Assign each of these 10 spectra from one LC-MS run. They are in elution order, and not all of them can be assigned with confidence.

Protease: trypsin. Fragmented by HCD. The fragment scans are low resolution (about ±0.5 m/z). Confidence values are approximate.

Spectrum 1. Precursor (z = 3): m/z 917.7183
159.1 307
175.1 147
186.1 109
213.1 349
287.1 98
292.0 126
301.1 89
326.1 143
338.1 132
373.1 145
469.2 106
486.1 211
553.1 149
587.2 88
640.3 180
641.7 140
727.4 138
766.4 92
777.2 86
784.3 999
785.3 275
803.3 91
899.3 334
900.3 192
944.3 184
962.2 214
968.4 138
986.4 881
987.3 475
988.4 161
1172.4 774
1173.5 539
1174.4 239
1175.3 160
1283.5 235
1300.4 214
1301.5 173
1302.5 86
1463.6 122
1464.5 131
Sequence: N(deam)GQGQTSGAC(cam)PDLYQWSDGSSSQYR with an M+1 precursor
How sure: fairly high, 85%
Other possibilities: anything else, very low, 15%
Formula: C113H164N34O45S
Explained peaks: 175.1 is y1, 338.1 is y2, 553.1 is y4, 640.3 is y5, 727.4 is y6, 784.3 is y7, 899.3 is y8, 986.4 is y9, 1172.4 is y10, 1300.4 is y11, 1463.6 is y12, 301.1 is b3, 486.1 is b5, 587.2 is b6, 962.2 is b10, 766.4 is y7-H2O, 968.4 is y9-H2O, 1283.5 is y11-NH3, 469.2 is b5-NH3, 944.3 is b10-H2O, 159.1 is imm. W, 900.3 is y8 13C, 987.3 is y9 13C, 1173.5 is y10 13C, 1301.5 is y11 13C, 1464.5 is y12 13C

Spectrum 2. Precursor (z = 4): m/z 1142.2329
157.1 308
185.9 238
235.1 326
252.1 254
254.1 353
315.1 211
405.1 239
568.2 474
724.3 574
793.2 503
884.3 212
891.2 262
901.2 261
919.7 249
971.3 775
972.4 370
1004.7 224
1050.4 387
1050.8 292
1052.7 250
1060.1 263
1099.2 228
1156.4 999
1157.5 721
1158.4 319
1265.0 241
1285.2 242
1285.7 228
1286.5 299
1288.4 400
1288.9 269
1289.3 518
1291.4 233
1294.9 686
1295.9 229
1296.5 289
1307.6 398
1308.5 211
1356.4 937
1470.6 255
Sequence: ALSM(ox)C(cam)PPSPLGC(cam)ELVKEPGC(cam)GC(cam)C(cam)M(cam)TC(cam)ALAEGQSC(cam)GVYTER
How sure: very low, 20%
Other possibilities: ALSM(ox)C(cam)PPSPLGC(cam)E(cam)LVKEPGC(cam)GC(cam)C(cam)MTC(cam)ALAEGQSC(cam)GVYTER, very low, 5%; ALSM(ox)C(cam)PPSPLGC(cam)ELVKE(cam)PGC(cam)GC(cam)C(cam)MTC(cam)ALAEGQSC(cam)GVYTER, very low, 5%; anything else, medium, 70%
Explained peaks for the first candidate: 405.1 is y3, 568.2 is y4, 724.3 is y6, 884.3 is y7, 971.3 is y8, 1099.2 is y9, 1156.4 is y10, 1285.7 is y11, 1356.4 is y12, 901.2 is y16²⁺, 1050.8 is y27³⁺, 1289.3 is b23²⁺, 254.1 is b3-H2O, 157.1 is a2 or y1-H2O, 972.4 is y8 13C, 1157.5 is y10 13C

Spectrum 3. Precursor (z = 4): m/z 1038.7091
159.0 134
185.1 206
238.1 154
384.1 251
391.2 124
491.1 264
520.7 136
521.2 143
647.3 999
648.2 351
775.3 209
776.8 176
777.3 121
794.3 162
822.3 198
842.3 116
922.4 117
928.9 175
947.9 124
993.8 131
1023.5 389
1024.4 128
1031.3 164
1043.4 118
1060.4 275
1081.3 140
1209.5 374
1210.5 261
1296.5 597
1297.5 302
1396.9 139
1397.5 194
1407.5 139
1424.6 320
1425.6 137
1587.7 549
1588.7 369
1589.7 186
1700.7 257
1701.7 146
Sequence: none found

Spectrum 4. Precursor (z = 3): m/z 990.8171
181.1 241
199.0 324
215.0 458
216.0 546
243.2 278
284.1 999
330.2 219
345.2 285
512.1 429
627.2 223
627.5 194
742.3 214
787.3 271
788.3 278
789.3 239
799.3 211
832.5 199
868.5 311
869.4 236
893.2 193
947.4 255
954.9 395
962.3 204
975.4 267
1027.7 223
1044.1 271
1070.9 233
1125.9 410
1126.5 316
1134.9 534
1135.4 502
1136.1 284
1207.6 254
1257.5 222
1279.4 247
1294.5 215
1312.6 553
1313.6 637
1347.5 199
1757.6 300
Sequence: IESQEN(deam)SKLSQEFHSLEDKLDLDHK
How sure: low, 55%
Other possibilities: IESQENSKLSQ(deam)EFHSLEDKLDLDHK, very low, 15%; IESQ(deam)ENSKLSQEFHSLEDKLDLDHK, very low, 10%; anything else, very low, 20%
Explained peaks for the first candidate: 284.1 is y2, 512.1 is y4, 627.2 is y5, 868.5 is y7, 1312.6 is y11, 799.3 is y13²⁺, 1027.7 is y17²⁺, 1134.9 is y19²⁺, 1257.5 is y21²⁺, 243.2 is b2, 330.2 is b3, 1207.6 is y10-H2O, 1294.5 is y11-H2O, 832.5 is y21-H2O³⁺, 215.0 is a2, 962.3 is y16-H2O²⁺ or y16-NH3²⁺

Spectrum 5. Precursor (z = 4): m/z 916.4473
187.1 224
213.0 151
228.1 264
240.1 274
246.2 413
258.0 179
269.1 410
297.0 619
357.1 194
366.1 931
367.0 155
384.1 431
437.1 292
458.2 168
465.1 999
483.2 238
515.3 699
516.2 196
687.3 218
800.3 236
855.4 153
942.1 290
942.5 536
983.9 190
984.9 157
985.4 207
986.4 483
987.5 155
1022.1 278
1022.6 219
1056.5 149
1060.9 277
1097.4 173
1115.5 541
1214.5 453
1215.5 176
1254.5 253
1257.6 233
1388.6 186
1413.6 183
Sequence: none found

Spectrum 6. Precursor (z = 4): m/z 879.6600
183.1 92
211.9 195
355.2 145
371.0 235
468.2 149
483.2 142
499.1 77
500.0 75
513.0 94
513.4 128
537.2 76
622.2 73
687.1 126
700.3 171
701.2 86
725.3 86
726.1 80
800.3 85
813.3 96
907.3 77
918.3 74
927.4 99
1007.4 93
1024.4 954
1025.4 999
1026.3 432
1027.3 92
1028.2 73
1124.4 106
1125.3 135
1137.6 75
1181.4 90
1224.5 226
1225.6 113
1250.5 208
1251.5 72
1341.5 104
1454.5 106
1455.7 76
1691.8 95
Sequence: HQC(cam)TC(cam)ID(-h2o)GAVGC(cam)IPLC(cam)PQELSLPNLGC(cam)PNPR
How sure: fairly high, 85%
Other possibilities: anything else, very low, 15%
Formula: C146H235N45O46S5
Explained peaks: 483.2 is y4, 700.3 is y6, 813.3 is y7, 927.4 is y8, 1024.4 is y9, 1137.6 is y10, 1224.5 is y11, 1691.8 is y15, 687.1 is b5, 800.3 is b6, 513.4 is b9²⁺, 1124.4 is b10, 1181.4 is b11, 1341.5 is b12, 1454.5 is b13, 918.3 is y16-NH3²⁺, 499.1 is a4, 1007.4 is y9-NH3 or b9-H2O, 1025.4 is b18²⁺ or b9, 701.2 is y6 13C, 1225.6 is y11 13C, 1455.7 is b13 13C

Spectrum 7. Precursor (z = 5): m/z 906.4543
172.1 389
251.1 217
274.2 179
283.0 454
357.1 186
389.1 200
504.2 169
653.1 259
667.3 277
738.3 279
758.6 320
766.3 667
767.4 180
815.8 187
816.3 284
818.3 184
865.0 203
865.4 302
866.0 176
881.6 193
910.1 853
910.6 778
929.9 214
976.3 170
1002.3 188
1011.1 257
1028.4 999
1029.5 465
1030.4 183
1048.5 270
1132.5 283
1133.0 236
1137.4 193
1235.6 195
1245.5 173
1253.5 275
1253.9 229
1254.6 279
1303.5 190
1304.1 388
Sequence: LHTDAFVPGQPFELQ(-nh3)FLVLENEYQVFVNNKPIC(cam)QFAHR
How sure: very low, 20%
Other possibilities: LHTDAFVPGQ(-nh3)PFELQFLVLENEYQVFVNNKPIC(cam)QFAHR, very low, 10%; anything else, medium, 70%
Explained peaks for the first candidate: 818.3 is y6, 1028.4 is y8, 815.8 is y13²⁺, 865.4 is y14²⁺, 1011.1 is y16²⁺, 1253.9 is y20²⁺, 1303.5 is y21²⁺, 251.1 is b2, 881.6 is b8, 1254.6 is b22²⁺, 667.3 is b6-H2O, 766.3 is b7-H2O, 1048.5 is b10-H2O, 1133.0 is b20²⁺ or y18²⁺, 767.4 is b7-H2O 13C, 1029.5 is y8 13C

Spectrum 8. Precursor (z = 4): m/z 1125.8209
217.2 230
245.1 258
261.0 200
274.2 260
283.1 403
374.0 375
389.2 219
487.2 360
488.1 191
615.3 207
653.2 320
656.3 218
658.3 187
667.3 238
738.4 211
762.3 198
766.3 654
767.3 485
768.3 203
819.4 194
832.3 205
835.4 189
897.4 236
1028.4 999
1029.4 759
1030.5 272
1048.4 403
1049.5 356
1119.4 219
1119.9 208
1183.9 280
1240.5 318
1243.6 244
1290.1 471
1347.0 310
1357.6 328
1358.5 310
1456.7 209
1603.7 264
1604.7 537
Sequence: LHTD(-h2o)AFVPGQPFELQFLVLENEYQVFVNSKPIC(cam)QFAHR
How sure: very low, 30%
Other possibilities: LHT(-h2o)DAFVPGQPFELQFLVLENEYQVFVNSKPIC(cam)QFAHR, very low, 5%; anything else, medium, 65%
Explained peaks for the first candidate: 658.3 is y5, 1028.4 is y8, 1243.6 is y10, 1357.6 is y11, 1456.7 is y12, 1603.7 is y13, 1183.9 is y19²⁺, 1240.5 is y20²⁺, 1290.1 is y21²⁺, 1604.7 is y26²⁺, 261.0 is b5²⁺, 667.3 is b6, 766.3 is b7, 1048.4 is b10, 832.3 is b15²⁺, 738.4 is a7, 835.4 is a8, 1119.4 is y27³⁺ or y18²⁺, 1029.4 is y8 13C, 1358.5 is y11 13C

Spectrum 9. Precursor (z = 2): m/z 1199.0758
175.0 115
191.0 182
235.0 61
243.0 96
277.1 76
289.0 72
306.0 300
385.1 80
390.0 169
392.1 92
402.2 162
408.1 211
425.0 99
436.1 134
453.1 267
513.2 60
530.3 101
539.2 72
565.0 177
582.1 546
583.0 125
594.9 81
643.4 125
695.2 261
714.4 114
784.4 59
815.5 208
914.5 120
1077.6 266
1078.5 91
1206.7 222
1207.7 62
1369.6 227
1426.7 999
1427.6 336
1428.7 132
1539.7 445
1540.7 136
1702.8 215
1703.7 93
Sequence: (carb)-M(ox)DFELYLGYEYVTALQNLR
How sure: fairly high, 90%
Formula: C109H161N25O34S
Explained peaks: 175.0 is y1, 402.2 is y3, 530.3 is y4, 643.4 is y5, 714.4 is y6, 815.5 is y7, 914.5 is y8, 1077.6 is y9, 539.2 is y9²⁺, 1206.7 is y10, 1369.6 is y11, 1426.7 is y12, 1539.7 is y13, 1702.8 is y14, 191.0 is b1, 306.0 is b2, 453.1 is b3, 582.1 is b4, 695.2 is b5, 385.1 is y3-NH3, 513.2 is y4-NH3, 594.9 is y10-H2O²⁺, 289.0 is b2-NH3, 436.1 is b3-NH3, 565.0 is b4-NH3, 425.0 is a3, 583.0 is b4 13C, 1078.5 is y9 13C, 1207.7 is y10 13C, 1427.6 is y12 13C, 1540.7 is y13 13C, 1703.7 is y14 13C

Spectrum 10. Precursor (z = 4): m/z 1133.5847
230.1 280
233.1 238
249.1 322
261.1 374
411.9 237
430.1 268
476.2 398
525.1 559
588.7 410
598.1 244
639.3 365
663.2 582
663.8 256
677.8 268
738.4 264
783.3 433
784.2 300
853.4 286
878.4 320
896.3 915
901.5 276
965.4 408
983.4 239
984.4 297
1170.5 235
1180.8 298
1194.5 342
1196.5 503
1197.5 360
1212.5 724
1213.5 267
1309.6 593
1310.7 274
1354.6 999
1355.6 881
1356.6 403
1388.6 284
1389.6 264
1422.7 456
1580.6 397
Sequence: unassigned